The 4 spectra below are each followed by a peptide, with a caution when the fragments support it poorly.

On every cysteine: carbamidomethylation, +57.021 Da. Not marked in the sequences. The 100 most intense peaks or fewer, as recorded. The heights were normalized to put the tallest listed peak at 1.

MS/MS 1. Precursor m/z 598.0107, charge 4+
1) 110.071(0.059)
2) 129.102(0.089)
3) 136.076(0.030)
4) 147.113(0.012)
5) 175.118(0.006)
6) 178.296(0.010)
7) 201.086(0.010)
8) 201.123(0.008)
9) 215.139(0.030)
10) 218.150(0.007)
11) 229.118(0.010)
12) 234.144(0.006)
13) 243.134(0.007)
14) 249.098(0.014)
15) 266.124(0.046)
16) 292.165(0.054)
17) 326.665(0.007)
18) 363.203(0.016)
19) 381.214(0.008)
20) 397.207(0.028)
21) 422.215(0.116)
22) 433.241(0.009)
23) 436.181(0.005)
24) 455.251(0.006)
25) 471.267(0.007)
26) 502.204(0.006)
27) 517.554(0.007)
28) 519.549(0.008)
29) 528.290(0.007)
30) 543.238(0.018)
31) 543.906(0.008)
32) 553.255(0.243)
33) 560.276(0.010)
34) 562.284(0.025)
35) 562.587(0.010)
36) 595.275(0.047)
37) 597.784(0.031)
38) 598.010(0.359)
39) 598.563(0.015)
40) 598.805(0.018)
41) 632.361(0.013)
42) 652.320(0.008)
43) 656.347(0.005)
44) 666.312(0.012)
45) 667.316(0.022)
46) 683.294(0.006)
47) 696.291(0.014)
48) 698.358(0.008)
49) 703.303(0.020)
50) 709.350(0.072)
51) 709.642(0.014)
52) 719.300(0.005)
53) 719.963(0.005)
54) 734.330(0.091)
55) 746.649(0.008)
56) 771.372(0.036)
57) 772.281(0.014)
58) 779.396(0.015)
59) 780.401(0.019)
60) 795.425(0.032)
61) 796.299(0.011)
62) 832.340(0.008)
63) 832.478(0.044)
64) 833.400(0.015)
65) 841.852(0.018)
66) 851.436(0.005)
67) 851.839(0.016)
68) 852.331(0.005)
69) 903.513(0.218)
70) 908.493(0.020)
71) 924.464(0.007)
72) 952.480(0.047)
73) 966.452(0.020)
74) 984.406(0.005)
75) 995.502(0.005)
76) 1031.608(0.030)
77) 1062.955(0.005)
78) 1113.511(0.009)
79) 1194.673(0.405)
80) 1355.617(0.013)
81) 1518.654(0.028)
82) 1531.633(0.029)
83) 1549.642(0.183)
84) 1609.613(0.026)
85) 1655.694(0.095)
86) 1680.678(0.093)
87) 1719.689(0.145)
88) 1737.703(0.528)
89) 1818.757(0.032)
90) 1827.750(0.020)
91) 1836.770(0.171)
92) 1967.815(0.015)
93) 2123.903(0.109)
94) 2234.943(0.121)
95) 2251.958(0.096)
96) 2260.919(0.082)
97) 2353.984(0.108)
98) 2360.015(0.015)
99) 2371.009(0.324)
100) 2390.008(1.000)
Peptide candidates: no peptide assigned
Observed mass: 2388.014 Da

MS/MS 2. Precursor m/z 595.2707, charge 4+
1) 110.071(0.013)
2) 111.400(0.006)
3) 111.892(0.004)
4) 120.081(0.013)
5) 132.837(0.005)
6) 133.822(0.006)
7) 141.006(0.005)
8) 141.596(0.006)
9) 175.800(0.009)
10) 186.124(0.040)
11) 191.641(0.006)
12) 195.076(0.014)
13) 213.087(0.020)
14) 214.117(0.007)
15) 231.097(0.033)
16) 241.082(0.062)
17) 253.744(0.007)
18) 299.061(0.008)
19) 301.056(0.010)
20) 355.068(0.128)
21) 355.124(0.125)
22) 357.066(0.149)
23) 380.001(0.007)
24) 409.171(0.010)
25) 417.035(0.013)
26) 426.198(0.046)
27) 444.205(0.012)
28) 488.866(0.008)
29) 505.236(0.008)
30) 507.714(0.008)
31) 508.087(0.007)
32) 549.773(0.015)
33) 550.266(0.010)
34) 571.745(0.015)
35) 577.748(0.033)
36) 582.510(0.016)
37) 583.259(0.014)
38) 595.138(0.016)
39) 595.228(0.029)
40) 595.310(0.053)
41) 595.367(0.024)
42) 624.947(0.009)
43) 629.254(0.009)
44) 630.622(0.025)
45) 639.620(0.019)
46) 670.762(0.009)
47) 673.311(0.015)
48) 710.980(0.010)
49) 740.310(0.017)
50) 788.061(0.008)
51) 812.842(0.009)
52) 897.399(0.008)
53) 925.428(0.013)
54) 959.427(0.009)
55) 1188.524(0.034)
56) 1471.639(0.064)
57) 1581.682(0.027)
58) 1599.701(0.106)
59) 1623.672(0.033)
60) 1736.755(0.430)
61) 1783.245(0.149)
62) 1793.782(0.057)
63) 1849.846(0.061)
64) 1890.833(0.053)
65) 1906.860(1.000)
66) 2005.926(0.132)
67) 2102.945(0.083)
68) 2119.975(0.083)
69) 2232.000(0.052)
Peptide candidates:
1) EENVGLHQTLDQTLNELNCI + a calcium ion in place of two protons (+37.947 Da) (site open) [40%]
2) anything else [60%]
Observed mass: 2377.054 Da
Annotation: immonium H = 110.07; internal NV-CO = 186.12; internal NV = 214.12; a2 = 231.10; b2-H2O = 241.08; b3-H2O = 355.12; y15(2+) = 925.43; y12 = 1471.64; y13-H2O = 1581.68; y13 = 1599.70; y14 = 1736.76; y15 = 1849.85; y16 = 1906.86; y17 = 2005.93; y18-NH3 = 2102.95; y18 = 2119.98; y19-NH3 = 2232.00

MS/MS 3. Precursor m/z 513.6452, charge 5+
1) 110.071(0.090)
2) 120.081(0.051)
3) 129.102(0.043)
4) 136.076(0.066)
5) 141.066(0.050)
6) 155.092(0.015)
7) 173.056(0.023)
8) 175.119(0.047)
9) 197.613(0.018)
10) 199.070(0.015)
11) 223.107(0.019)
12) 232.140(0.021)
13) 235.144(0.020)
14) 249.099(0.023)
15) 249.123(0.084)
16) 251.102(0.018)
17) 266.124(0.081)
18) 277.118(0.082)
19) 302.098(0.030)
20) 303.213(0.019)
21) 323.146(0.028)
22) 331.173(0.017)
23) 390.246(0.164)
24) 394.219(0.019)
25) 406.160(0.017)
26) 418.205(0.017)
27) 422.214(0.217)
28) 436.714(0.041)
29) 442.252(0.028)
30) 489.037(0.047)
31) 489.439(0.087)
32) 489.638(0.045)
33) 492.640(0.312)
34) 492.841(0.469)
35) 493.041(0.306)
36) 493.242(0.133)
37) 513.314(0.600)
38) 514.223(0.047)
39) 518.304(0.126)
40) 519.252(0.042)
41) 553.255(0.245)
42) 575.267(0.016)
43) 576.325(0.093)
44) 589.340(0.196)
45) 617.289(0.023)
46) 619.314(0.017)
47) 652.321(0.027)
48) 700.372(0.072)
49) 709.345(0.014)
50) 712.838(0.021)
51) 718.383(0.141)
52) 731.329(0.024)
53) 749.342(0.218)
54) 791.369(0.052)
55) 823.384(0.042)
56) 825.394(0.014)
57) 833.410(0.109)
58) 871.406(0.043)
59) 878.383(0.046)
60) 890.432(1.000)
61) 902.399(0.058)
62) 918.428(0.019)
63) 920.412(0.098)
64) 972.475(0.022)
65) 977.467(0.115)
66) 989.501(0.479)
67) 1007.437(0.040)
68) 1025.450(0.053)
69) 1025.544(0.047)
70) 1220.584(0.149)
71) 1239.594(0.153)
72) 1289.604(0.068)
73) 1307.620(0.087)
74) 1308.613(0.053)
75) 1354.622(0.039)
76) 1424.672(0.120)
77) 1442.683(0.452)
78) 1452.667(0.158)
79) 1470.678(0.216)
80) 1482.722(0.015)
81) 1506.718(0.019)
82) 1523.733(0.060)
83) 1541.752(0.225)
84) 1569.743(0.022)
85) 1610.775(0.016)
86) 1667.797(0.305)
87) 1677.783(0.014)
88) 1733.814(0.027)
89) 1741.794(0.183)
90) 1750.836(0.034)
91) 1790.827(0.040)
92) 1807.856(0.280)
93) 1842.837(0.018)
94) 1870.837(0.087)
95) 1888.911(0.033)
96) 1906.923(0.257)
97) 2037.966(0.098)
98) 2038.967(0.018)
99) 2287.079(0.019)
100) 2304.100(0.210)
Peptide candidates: not identified
Observed mass: 2563.190 Da

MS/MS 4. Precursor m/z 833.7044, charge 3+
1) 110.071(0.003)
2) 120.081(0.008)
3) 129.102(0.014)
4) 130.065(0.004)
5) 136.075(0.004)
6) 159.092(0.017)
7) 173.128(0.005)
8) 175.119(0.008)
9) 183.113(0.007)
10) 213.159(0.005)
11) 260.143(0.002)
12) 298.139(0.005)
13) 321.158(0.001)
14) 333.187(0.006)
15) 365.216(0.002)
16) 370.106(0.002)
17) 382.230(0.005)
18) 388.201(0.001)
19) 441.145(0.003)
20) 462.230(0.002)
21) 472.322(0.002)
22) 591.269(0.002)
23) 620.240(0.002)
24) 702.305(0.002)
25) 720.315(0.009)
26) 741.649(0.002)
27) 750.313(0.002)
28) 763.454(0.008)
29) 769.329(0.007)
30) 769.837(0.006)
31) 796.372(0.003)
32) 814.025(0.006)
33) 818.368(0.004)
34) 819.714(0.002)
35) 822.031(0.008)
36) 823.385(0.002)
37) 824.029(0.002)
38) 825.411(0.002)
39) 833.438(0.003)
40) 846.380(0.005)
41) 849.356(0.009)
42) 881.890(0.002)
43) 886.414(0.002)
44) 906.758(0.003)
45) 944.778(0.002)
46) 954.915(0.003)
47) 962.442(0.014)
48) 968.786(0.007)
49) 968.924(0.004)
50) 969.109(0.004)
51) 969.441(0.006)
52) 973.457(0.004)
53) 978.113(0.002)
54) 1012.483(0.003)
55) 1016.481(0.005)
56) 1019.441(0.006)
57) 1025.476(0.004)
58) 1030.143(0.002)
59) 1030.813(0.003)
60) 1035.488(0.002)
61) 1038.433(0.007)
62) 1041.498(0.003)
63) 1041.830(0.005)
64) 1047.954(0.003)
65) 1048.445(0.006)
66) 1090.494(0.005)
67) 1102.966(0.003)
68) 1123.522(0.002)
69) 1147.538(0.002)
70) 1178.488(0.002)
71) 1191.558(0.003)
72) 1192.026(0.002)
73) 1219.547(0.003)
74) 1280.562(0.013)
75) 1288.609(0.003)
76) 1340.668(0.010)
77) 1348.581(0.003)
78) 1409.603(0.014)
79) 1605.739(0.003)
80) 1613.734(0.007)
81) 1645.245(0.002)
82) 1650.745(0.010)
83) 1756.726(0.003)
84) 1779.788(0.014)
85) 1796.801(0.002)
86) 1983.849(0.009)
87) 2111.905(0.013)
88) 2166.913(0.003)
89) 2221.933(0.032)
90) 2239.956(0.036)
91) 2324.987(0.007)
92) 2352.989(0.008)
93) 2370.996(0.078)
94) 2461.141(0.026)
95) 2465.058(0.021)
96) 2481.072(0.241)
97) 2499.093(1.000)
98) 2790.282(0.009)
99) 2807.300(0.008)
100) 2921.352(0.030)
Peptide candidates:
1) KMQQNIQELEEQLEEEESAR, carrying a calcium ion in place of two protons (+37.947 Da) at an undetermined site [40%]
2) anything else [60%]
Observed mass: 2498.091 Da
Annotation: y1 = 175.12; b2 = 260.14; y3 = 333.19; b3 = 388.20; y4 = 462.23; y5 = 591.27; y6-H2O = 702.31; y6 = 720.32; b12(2+) = 769.33; b12(2+)+i = 769.84; y7 = 849.36; b14-NH3(2+) = 881.89; b15(2+) = 954.92; y8 = 962.44; b16(2+) = 1019.44; b8 = 1038.43; y9 = 1090.49; y10 = 1219.55; b10 = 1280.56; y11 = 1348.58; b11 = 1409.60; b13 = 1650.75; y14 = 1756.73; b14 = 1779.79; y16 = 1983.85; y17 = 2111.91; b17 = 2166.91; y18-H2O = 2221.93; y18 = 2239.96; b19 = 2324.99; y19-H2O = 2352.99; y19 = 2371.00; prec = 2499.09

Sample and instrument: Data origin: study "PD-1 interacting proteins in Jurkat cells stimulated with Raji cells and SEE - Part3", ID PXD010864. The sample was taken from Homo sapiens. Affinity purification-mass spectrometry of Twin-Strep-tagged PD-1 expressed in Jurkat T cells to define the PD-1 interactome after contact with Raji B cells, with or without PD-L1 and the superantigen SEE. Cells were lysed before or 2 and 5 min after contact, with untagged PD-1 Jurkat cells as specificity controls, in three biological replicates. The runs here are peak lists from data-dependent runs used for spectral library building. Peptides were generated by digestion with trypsin. Data were collected on Orbitrap Fusion Lumos. These are deconvoluted peaks, so an ion of higher charge, the precursor included, can appear at its 1+ m/z.